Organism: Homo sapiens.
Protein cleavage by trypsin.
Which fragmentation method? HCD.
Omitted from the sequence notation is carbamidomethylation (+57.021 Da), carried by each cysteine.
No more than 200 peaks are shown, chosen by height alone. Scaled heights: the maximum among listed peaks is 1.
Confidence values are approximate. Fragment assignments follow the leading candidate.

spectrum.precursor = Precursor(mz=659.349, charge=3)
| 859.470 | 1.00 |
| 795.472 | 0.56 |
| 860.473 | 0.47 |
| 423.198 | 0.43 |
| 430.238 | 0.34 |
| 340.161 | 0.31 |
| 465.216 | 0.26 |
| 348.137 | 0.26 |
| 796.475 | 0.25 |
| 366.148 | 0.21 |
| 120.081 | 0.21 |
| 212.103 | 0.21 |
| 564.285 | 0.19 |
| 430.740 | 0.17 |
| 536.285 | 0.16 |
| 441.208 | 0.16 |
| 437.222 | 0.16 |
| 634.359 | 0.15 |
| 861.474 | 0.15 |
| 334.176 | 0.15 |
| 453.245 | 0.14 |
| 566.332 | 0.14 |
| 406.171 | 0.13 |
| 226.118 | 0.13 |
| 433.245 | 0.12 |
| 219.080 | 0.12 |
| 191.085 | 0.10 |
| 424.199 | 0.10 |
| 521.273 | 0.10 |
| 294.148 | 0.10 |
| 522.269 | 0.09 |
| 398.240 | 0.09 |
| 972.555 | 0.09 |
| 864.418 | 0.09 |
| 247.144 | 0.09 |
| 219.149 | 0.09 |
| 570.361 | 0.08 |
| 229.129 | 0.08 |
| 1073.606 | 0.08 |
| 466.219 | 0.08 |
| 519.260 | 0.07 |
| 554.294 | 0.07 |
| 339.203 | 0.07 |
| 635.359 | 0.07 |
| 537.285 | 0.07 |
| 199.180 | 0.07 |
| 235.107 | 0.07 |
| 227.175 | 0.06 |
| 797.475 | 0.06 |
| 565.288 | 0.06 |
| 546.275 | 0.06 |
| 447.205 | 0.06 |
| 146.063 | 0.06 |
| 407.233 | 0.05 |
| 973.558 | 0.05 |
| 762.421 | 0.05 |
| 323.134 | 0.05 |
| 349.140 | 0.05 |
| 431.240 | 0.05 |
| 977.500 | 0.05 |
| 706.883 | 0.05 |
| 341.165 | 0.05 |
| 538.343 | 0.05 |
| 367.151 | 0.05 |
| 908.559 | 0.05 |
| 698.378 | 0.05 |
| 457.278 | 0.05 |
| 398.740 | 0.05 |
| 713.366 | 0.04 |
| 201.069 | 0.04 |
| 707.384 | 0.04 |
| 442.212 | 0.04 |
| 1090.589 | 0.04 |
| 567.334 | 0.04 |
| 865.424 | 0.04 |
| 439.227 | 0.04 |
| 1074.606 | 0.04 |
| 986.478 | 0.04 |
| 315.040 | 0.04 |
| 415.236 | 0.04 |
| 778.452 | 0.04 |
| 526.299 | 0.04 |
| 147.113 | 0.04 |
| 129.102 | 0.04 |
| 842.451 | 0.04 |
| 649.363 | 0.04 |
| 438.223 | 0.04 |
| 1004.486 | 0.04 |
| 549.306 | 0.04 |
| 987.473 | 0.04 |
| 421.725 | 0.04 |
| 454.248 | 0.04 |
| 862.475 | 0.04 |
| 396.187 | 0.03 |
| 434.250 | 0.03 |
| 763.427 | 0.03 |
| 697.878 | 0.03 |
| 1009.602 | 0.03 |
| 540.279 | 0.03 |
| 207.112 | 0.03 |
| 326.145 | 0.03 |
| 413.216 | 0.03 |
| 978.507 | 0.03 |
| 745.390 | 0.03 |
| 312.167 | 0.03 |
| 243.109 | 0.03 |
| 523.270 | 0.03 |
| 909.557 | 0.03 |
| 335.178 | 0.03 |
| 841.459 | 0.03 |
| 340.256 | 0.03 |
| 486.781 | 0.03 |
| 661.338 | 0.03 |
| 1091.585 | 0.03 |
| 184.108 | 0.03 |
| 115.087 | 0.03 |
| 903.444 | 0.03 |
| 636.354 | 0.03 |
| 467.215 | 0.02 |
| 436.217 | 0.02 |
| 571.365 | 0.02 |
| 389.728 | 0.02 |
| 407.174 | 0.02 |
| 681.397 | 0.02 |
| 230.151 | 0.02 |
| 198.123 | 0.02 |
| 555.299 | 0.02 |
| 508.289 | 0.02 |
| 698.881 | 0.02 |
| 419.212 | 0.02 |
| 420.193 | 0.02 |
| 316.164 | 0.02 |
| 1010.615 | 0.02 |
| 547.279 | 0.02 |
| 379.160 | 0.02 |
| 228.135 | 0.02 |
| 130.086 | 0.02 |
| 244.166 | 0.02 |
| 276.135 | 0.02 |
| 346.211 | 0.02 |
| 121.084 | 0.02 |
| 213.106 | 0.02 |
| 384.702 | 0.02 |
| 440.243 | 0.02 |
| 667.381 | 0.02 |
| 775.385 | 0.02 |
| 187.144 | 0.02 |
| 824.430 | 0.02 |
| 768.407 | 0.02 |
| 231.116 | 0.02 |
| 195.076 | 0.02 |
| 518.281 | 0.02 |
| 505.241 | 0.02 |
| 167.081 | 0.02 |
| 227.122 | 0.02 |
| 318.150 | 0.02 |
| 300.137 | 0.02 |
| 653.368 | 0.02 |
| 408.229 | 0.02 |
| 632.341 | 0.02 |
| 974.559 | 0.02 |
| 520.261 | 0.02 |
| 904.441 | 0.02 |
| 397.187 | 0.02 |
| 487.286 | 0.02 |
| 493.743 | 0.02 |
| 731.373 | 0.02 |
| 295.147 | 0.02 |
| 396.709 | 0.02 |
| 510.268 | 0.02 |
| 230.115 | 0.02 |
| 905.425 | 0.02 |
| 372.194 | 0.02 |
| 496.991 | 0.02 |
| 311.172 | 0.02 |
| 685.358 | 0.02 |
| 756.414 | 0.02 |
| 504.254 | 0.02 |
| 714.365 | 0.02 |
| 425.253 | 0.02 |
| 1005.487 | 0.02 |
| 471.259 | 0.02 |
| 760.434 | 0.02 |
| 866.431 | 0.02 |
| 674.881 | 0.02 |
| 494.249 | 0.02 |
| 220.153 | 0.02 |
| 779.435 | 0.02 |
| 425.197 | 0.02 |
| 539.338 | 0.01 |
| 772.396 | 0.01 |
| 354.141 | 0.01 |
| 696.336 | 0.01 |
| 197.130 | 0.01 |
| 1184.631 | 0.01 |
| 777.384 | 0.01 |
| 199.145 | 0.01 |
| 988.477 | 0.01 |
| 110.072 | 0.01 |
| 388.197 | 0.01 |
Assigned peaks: 147.113 -> y1 +K, 294.148 -> y2 +M[+15.9949], 407.233 -> y3 +I, 521.273 -> y4 +N, 634.359 -> y5 +L, 762.421 -> y6 +Q, 859.470 -> y7 +P, 430.238 -> y7(2+), 972.555 -> y8 +L, 486.781 -> y8(2+), 1073.606 -> y9 +T, 706.883 -> y12(2+) +PNQ, 756.414 -> y13(2+) +V, 219.080 -> b2 +MS, 366.148 -> b3 +F, 465.216 -> b4 +V, 564.285 -> b5 +V, 661.338 -> b6 +P, 775.385 -> b7 +N, 903.444 -> b8 +Q, 1004.486 -> b9 +T, 129.102 -> y1-H2O, 130.086 -> y1-NH3, 230.151 -> y2-CH4SO, 276.135 -> y2-H2O, 457.278 -> y4-CH4SO, 570.361 -> y5-CH4SO, 745.390 -> y6-NH3, 795.472 -> y7-CH4SO, 842.451 -> y7-NH3, 398.240 -> y7-CH4SO(2+), 421.725 -> y7-NH3(2+), 908.559 -> y8-CH4SO, 1009.602 -> y9-CH4SO, 1184.631 -> y10-NH3, 674.881 -> y12-CH4SO(2+), 697.878 -> y12-H2O(2+), 201.069 -> b2-H2O, 348.137 -> b3-H2O, 447.205 -> b4-H2O, 546.275 -> b5-H2O, 986.478 -> b9-H2O, 191.085 -> a2, 437.222 -> a4, 184.108 -> int. PN-CO, 197.130 -> int. VP, 198.123 -> int. PQ-CO, 199.145 -> int. VV, 207.112 -> int. SF-CO, 212.103 -> int. PN, 219.149 -> int. FV-CO, 226.118 -> int. PQ, 228.135 -> int. LN, 230.115 -> int. QT, 235.107 -> int. SF, 243.109 -> int. NQ, 247.144 -> int. FV, 311.172 -> int. VPN, 316.164 -> int. SFV-H2O, 334.176 -> int. SFV, 339.203 -> int. LPQ, 340.161 -> int. PNQ, 346.211 -> int. FVV, 433.245 -> int. SFVV, 439.227 -> int. VPNQ, 441.208 -> int. PNQT, 453.245 -> int. PQLN, 554.294 -> int. PNQTL, 566.332 -> int. PQLNI, 713.366 -> int. PQLNIM[+15.9949], 120.081 -> immonium F, 121.084 -> immonium F iso1, 213.106 -> int. PN iso1, 220.153 -> int. FV-CO iso1, 227.122 -> int. PQ iso1, 335.178 -> int. SFV iso1, 341.165 -> int. PNQ iso1, 349.140 -> b3-H2O iso1, 367.151 -> b3 iso1, 398.740 -> y7-CH4SO(2+) iso1, 430.740 -> y7(2+) iso1, 431.240 -> y7(2+) iso2, 434.250 -> int. SFVV iso1, 438.223 -> a4 iso1, 442.212 -> int. PNQT iso1, 454.248 -> int. PQLN iso1, 466.219 -> b4 iso1, 487.286 -> y8(2+) iso1, 547.279 -> b5-H2O iso1, 555.299 -> int. PNQTL iso1, 565.288 -> b5 iso1, 567.334 -> int. PQLNI iso1, 571.365 -> y5-CH4SO iso1, 635.359 -> y5 iso1, 698.378 -> y12-H2O(2+) iso1, 698.881 -> y12-H2O(2+) iso2, 707.384 -> y12(2+) iso1, 714.365 -> int. PQLNIM[+15.9949] iso1, 763.427 -> y6 iso1, 796.475 -> y7-CH4SO iso1, 797.475 -> y7-CH4SO iso2, 860.473 -> y7 iso1, 861.474 -> y7 iso2, 862.475 -> y7 iso3, 904.441 -> b8 iso1, 909.557 -> y8-CH4SO iso1, 973.558 -> y8 iso1, 974.559 -> y8 iso2, 987.473 -> b9-H2O iso1, 988.477 -> b9-H2O iso2, 1005.487 -> b9 iso1, 1074.606 -> y9 iso1
What it could be:
  MSFVVPNQTLPQLNIM[+15.9949]K | confident
Theoretical neutral mass: 1975.0271 Da; Intensity explained: 75%; Cleavages seen: 15 of 16; Protein match: Inositol polyphosphate 5-phosphatase OCRL (OCRL, Q01968); Protein positions: 397-413; Species: Homo sapiens; Observed mass: 1975.025 Da